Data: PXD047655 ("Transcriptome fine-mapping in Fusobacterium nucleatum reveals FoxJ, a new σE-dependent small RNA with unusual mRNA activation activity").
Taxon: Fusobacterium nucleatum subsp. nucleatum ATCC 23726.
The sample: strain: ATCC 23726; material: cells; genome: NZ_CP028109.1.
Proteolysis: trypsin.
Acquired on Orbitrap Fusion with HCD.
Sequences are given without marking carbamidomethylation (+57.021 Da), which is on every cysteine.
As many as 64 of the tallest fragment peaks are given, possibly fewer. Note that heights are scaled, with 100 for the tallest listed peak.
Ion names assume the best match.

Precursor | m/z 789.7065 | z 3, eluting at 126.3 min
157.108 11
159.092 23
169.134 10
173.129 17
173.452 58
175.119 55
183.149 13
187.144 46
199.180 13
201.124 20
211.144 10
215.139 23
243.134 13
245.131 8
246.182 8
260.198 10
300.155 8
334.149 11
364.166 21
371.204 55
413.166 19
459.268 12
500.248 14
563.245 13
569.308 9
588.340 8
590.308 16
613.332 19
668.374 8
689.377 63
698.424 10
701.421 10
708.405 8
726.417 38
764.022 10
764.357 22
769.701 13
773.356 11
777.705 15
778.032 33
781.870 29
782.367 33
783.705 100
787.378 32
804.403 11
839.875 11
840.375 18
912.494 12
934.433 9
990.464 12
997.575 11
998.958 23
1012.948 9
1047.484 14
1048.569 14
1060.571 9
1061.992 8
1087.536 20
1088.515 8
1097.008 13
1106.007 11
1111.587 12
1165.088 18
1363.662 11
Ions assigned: no ion series assigned
Plausible peptides: no confident match